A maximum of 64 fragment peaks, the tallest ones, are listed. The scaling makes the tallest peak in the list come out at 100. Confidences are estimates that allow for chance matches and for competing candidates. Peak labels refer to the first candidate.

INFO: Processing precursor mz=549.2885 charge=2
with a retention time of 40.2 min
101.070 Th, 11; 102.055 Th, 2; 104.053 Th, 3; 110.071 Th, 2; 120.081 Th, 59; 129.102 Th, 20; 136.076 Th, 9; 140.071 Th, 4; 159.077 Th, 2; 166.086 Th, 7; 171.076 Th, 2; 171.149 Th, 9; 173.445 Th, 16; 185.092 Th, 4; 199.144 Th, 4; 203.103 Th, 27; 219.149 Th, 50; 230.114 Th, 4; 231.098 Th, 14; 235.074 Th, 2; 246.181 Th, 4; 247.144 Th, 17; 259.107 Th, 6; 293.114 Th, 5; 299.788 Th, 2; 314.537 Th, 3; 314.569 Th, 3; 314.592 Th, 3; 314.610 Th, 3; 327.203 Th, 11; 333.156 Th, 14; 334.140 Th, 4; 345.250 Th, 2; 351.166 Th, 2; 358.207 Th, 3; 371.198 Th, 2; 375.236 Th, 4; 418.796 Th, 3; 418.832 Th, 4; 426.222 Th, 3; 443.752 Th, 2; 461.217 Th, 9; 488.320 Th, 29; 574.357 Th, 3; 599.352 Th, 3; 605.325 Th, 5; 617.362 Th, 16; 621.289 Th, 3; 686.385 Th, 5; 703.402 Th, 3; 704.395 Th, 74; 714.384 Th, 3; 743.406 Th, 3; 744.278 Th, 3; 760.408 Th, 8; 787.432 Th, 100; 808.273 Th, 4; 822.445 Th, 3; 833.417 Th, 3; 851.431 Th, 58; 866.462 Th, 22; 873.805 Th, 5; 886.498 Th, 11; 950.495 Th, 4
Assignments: 102.055 is immonium E, 104.053 is immonium M, 120.081 is immonium F, 219.149 is a2, 235.074 is internal M(ox)S, 247.144 is b2, 358.207 is y3-NH3, 375.236 is y3, 426.222 is y7^2+, 488.320 is y4, 599.352 is y5-H2O, 617.362 is y5, 686.385 is y6-H2O, 704.395 is y6, 787.432 is y7-CH4SO, 833.417 is y7-H2O, 851.431 is y7, 886.498 is y8-CH4SO, 950.495 is y8
Ranking:
* FVM(ox)SEIRTV, probability 0.99
Modifications: oxidation on M3; Chemical formula: C48H80N12O15S; Theoretical neutral mass: 1096.5587 Da; Matched intensity: 61%; Protein match: Zinc finger protein 618 (ZNF618, Q5T7W0); Location: 606-614; Observed mass: 1096.562 Da; Residues whose order the peaks leave open: R7-V9

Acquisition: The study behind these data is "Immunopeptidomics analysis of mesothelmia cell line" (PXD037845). Sample origin: Homo sapiens. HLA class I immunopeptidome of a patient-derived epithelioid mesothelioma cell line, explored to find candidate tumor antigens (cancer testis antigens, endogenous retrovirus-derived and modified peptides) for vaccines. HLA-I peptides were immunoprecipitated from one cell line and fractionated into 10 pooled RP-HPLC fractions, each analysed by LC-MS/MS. The analysis was done without digesting the sample with a protease. Instrument used: Orbitrap Fusion.